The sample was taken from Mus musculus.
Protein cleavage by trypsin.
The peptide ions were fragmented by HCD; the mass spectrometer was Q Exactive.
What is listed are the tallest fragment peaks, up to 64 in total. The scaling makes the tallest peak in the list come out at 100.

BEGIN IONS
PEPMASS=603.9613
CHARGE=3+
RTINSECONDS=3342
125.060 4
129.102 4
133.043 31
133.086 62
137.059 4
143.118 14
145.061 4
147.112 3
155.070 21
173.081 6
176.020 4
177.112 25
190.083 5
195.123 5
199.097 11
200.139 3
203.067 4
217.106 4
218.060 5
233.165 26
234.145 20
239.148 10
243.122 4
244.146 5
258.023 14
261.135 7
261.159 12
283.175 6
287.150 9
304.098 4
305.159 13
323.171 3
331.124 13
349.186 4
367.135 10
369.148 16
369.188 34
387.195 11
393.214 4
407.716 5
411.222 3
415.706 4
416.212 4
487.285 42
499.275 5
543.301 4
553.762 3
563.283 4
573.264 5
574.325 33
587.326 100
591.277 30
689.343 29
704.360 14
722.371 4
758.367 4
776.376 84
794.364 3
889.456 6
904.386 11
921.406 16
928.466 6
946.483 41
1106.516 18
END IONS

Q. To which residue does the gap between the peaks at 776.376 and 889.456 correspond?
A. They sit 113.080 apart, and that matches leucine or isoleucine (L/I) (residue mass 113.084).

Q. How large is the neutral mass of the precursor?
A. It comes to 1808.862 Da, via (m/z − 1.00728) × 3.

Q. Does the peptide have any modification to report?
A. Yes. Modification entry: carbamidomethylation on C7.

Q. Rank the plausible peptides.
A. IFSENIC(+57.02)GLSDSPGVSK, secure

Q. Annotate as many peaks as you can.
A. 776.376 [y8], 487.285 [y5], 946.483 [y10], 574.325 [y6], 133.043 [Imm-C(cam)], 591.277 [b5], 689.343 [y7], 233.165 [a2], 234.145 [y2], 1106.516 [y11], 921.406 [b8], 704.360 [b6], 331.124 [int. SEN], 261.159 [b2], 904.386 [b8-NH3], 928.466 [y10-H2O], 889.456 [y9], 218.060 [int. C(+57.02)G], 244.146 [y5++], 573.264 [b5-H2O], 758.367 [y8-H2O], 563.283 [a5], 129.102 [y1-H2O], 203.067 [int. SD], 147.112 [y1], 553.762 [y11++]

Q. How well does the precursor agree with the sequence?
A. The calculated m/z equals 603.9611; accordingly, the error equals +0.3 ppm.